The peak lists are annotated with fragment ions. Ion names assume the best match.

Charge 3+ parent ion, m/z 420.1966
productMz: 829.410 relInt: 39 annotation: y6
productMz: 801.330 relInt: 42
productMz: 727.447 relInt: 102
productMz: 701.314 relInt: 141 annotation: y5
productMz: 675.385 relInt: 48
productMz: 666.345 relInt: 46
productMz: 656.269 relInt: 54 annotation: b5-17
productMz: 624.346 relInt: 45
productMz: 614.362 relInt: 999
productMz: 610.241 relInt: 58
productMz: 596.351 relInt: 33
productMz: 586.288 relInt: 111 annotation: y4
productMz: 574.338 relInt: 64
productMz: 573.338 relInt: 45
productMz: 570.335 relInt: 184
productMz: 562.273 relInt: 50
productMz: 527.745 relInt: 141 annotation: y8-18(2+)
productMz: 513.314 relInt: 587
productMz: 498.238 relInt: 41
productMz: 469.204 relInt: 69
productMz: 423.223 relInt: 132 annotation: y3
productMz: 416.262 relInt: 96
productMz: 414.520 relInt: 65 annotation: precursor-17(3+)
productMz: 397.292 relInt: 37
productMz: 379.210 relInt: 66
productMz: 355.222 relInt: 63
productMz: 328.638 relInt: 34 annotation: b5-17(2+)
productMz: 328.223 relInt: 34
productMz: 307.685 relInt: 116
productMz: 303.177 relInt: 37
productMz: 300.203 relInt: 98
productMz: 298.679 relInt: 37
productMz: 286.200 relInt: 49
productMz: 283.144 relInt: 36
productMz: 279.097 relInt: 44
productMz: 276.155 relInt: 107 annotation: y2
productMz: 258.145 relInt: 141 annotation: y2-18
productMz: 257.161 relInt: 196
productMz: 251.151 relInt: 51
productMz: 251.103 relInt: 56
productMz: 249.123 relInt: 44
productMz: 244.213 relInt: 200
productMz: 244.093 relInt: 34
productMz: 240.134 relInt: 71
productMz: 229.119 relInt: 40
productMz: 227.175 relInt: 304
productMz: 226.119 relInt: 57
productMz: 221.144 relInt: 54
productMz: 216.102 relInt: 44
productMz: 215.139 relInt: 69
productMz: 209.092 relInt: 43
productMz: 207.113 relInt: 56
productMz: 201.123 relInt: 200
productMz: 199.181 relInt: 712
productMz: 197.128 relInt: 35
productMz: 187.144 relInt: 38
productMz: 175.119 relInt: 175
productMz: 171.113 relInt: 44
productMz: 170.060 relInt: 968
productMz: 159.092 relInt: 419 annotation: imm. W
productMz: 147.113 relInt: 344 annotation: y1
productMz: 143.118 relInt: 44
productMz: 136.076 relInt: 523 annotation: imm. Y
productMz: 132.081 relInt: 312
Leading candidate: WENKDYFEK, confident
PTMs: none; Elemental formula: C59H79N13O18; Precursor mass error: +1.1 ppm; Bonds covered: 6 of 8; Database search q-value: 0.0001; From protein: ABM domain-containing protein (EHI_009840, C4M0P9); Position in protein: 55-63; Precursor neutral mass: 1257.568 Da; Order not fixed by the main ion series: W1-N3

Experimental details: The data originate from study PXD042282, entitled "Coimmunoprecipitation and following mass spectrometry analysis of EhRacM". organism=Entamoeba histolytica HM-1:IMSS. The sample: strain: HM-1:IMSS; material: trophozoites; genotype: HA-EhRacM overexpression; treatment: DSP crosslinking; medium: BIS medium; extract: anti-HA co-immunoprecipitation eluate. The digest was prepared with trypsin. Data were collected on Orbitrap Fusion Lumos.